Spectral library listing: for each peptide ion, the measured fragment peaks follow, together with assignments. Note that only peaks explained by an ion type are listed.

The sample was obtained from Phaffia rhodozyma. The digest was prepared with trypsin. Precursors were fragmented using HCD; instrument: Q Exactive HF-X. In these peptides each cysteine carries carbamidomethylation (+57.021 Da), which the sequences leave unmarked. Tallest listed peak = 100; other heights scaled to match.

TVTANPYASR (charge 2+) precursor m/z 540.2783
136.076	10	immonium Y
145.097	7	int. TA-CO
173.092	9	int. TA
173.128	100	a(2)
175.119	7	y(1)
201.123	39	b(2)
262.151	3	y(2)
284.160	6	b(3)-H2O
287.134	5	int. TAN
297.155	8	y(5)^2
302.171	7	b(3)
333.188	3	y(3)
354.176	4	y(6)^2
355.197	6	b(4)-H2O
496.252	5	y(4)
576.277	3	y(5)-NH3
593.304	55	y(5)
707.347	30	y(6)
778.384	22	y(7)
862.408	3	y(8)-NH3
879.432	86	y(8)
Probability correct: 0.99

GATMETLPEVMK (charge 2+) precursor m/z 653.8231
129.102	22	y(1)-H2O
147.113	25	y(1)
205.101	30	int. TM-CO
212.103	28	b(3)-H2O
227.103	20	int. PE
230.113	54	b(3)
233.095	21	int. TM
278.153	19	y(2)
326.171	25	int. PEV
362.137	12	int. TME
457.211	13	int. PEVM
530.263	26	y(9)-H2O^2
603.317	100	y(5)
716.398	25	y(6)
817.453	47	y(7)
928.479	16	y(8)-H2O
946.491	60	y(8)
1059.521	28	y(9)-H2O
1077.528	16	y(9)
Probability correct: 0.99

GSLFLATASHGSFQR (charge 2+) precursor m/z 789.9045
120.081	24	immonium F
157.133	9	int. LA-CO
175.119	22	y(1)
185.128	17	int. LA
233.164	13	int. LF-CO
240.134	61	b(3)-H2O
258.145	49	b(3)
261.159	19	int. LF
377.217	21	a(4)
387.201	9	b(4)-H2O
405.213	24	b(4)
495.739	11	y(9)^2
531.262	17	y(10)^2
537.275	9	y(4)
587.799	12	y(11)^2
588.302	13	y(11)^2 M+1
594.299	26	y(5)
661.334	20	y(12)^2
731.357	27	y(6)
780.898	12	precursor-H2O^2
818.390	49	y(7)
889.428	39	y(8)
990.475	76	y(9)
1043.503	10	y(10)-H2O
1061.511	100	y(10)
1174.593	48	y(11)
Probability correct: 0.99

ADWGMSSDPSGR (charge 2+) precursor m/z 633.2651
158.092	33	y(1)-NH3
159.076	21	a(2)
159.092	79	immonium W
175.119	19	y(1)
242.113	20	int. PSG
416.225	100	y(4)
430.171	19	b(4)
618.281	16	y(6)
705.315	63	y(7)
836.354	22	y(8)
893.378	53	y(9)
Probability correct: 0.99